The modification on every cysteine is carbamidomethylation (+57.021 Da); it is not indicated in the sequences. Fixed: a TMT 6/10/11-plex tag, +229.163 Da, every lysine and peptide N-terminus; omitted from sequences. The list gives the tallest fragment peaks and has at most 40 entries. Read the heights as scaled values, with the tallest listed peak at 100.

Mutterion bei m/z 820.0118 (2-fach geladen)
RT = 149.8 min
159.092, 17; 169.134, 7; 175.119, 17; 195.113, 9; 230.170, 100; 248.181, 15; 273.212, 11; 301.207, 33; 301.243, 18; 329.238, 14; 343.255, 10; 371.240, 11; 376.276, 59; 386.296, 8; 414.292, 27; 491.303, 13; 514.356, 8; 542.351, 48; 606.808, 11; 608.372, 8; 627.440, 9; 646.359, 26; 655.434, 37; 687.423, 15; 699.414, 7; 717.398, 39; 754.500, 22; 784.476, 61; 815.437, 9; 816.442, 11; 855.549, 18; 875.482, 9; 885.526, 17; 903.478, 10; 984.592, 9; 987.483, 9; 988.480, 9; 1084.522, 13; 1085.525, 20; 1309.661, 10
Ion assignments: 376.276 (y1 +K), 491.303 (y2 +D), 687.423 (y4 +PV), 784.476 (y5 +P), 885.526 (y6 +T), 984.592 (y7 +V), 301.207 (b1 +A), 414.292 (b2 +I), 542.351 (b3 +Q), 655.434 (b4 +I), 754.500 (b5 +V), 855.549 (b6 +T), 273.212 (a1), 386.296 (a2), 514.356 (a3), 627.440 (a4), 195.113 (int. PP), 230.170 (intact tag)
Leading candidate: AIQIVTPPVDK - very high
PTMs: only the fixed ones
Formula: C70[13C]8H133N15[15N]2O20
Theoretical neutral mass: 1638.0122 Da
Bonds covered: 9 of 10
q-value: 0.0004
Measured neutral mass: 1638.009 Da
Order not fixed by the main ion series: P8-V9

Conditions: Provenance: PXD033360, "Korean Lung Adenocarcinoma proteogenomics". Sample from Homo sapiens. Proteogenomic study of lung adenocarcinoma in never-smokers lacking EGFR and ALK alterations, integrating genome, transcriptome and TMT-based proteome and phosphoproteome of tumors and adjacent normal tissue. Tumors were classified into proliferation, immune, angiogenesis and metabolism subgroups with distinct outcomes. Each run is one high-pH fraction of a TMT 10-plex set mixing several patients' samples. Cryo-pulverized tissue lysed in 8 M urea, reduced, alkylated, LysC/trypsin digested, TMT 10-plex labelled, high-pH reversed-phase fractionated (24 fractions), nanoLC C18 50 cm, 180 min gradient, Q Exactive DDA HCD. Recorded for this sample: material: lung tissue; clinical group: never-smoker lung adenocarcinoma without EGFR or ALK alteration; extract: tryptic peptides, high-pH reversed-phase fraction, global proteome; fraction: 13. Protease for the digest: trypsin. Setup: Q Exactive, HCD.